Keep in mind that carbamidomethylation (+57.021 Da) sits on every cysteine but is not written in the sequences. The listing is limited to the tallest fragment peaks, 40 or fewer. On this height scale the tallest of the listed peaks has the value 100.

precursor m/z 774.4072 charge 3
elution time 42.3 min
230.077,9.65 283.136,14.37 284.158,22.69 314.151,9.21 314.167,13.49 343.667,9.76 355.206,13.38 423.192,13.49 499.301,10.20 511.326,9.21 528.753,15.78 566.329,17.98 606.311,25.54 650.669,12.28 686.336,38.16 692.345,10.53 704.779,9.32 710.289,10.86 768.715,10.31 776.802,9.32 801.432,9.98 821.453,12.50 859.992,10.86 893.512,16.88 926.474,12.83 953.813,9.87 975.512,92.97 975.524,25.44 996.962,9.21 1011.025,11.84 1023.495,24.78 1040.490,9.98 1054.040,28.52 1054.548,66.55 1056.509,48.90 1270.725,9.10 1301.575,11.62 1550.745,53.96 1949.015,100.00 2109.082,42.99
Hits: {"TLSAPNALAVVDLPCLPNHYR": 0.90}
PTMs: only the fixed ones | Cleavages seen: 6 of 20 | From protein: Putative phosphoribosylaminoimidazole-succinocarboxamide synthase 2 (purC2, Q9A3G2) | Location: 2-22 | Taxon: Caulobacter vibrioides | Neutral mass: 2320.200 Da | Residues whose order the peaks leave open: T1-L2, S3-A4, N6-V10, V11-L13, P14-L16, P17-R21
Fragment matches: 1949.02 = y17, 1054.55 = y19²⁺ M+1, 1056.51 = y8, 686.34 = y5, 1054.04 = y19²⁺, 284.16 = b3-H2O, 566.33 = PNALAV internal, 528.75 = y8²⁺, 926.47 = y16²⁺, 821.45 = b9-H2O, 692.35 = y11²⁺, 343.67 = y5²⁺

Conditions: organism=Caulobacter vibrioides NA1000. The sample: strain: NA1000; material: whole cells. Digestion: trypsin. Which instrument? timsTOF Pro.